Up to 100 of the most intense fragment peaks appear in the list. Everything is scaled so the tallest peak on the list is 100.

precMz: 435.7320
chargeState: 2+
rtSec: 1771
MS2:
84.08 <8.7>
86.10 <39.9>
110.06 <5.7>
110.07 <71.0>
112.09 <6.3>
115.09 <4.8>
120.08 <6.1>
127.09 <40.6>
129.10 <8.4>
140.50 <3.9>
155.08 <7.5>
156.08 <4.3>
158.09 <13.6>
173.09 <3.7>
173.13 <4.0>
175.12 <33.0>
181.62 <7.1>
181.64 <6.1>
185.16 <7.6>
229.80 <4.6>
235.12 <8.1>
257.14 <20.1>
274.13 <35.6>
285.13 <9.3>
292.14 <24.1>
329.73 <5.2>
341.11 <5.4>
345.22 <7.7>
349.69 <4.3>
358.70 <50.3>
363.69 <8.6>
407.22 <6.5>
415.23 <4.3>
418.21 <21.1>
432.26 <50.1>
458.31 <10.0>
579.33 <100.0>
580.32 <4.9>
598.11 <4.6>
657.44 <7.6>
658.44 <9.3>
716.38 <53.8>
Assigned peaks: y1 +R (175.12); y3 +GL (345.22); y4 +S (432.26); y5 +F (579.33); y6 +H (716.38); y6^2 (358.70); y7^2 +P (407.22); b2 +GP (155.08); b3 +H (292.14); y1-NH3 (158.09); y4-NH3 (415.23); y6-H2O^2 (349.69); b3-H2O (274.13); a2 (127.09); internal PH (235.12); internal HF-CO (257.14); internal HF (285.13); imm L/I (86.10); imm H (110.07); imm R-NH3 (112.09); imm F (120.08)
What it could be:
- GPHFSGLR, 0.99
PTMs: none
Elemental formula: C39H59N13O10
Monoisotopic mass: 869.4508 Da
Precursor error: -1.5 ppm
Bond coverage: 6 of 7
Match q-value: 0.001
Observed mass: 869.449 Da
Peptide ends: one end was not made by the enzyme
Order not fixed by the main ion series: G6-L7

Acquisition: Sample from Arabidopsis thaliana. Conditions of this sample: genotype: DCS3 overexpression (HA tag); treatment: immunoprecipitation bait DCS3 (HA tag). Cleaved with trypsin. Instrument and fragmentation method: Orbitrap Fusion, HCD.